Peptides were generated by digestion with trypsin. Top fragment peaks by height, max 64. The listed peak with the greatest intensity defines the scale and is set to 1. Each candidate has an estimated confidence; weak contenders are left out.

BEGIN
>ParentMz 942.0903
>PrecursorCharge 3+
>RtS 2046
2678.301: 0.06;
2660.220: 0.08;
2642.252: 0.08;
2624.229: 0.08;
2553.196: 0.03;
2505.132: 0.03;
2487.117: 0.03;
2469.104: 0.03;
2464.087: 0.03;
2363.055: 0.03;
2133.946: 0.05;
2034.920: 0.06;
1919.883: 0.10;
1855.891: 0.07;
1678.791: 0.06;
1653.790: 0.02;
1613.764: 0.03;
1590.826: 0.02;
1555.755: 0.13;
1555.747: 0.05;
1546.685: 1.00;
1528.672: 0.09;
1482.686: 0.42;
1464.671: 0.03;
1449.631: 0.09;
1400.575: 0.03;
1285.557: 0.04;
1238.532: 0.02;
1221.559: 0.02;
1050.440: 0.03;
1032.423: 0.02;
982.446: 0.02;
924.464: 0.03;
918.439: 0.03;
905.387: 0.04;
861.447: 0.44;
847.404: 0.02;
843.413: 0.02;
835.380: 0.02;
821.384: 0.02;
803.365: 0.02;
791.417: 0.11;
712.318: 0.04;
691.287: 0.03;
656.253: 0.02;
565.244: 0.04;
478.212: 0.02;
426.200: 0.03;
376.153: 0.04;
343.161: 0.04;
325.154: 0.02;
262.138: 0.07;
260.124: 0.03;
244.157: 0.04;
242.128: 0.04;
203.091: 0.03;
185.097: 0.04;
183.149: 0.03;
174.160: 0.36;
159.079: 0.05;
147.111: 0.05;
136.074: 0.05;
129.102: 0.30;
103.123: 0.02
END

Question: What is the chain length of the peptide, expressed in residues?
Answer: Residues: 25.

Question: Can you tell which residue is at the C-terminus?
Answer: The residue is lysine (K).

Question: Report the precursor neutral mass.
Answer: 2823.249 Da; that is (m/z − 1.00728) times 3.

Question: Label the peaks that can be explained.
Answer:
mz,ion
147.111,y1 +K
262.138,y2 +D
478.212,y4 +TD
565.244,y5 +S
712.318,y6 +F
1238.532,y10
1449.631,y12 +PN
1546.685,y13 +P
1919.883,y16 +YPI
2034.920,y17 +D
2133.946,y18 +V
2363.055,y20 +ND
2464.087,y21 +T
159.079,b2 +TG
260.124,b3 +T
691.287,b7
905.387,b9 +VD
129.102,y1-H2O
1482.686,y13-CH4SO
1528.672,y13-H2O
821.384,y14-H2O++
1855.891,y16-CH4SO
343.161,b4-H2O
1050.440,b10-H2O
376.153,DYP internal
136.074,Imm-Y

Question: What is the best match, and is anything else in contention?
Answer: TGTTTNDVDYPIPPNHEM[Oxidation]IFSTDDK
ID confidence: near certain, 99%

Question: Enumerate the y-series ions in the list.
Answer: y1, y2, y4, y5, y6, y10, y12, y13, y16, y17, y18, y20 and y21.

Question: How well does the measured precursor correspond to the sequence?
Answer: The calculated m/z is 942.0921, so the error is -1.9 ppm.

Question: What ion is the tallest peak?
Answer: The ion observed at m/z 1546.685 is y13. It represents the last 13 residues (PPNHEMIFSTDDK), charge 1+.

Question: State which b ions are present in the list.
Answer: b2, b3, b7 and b9.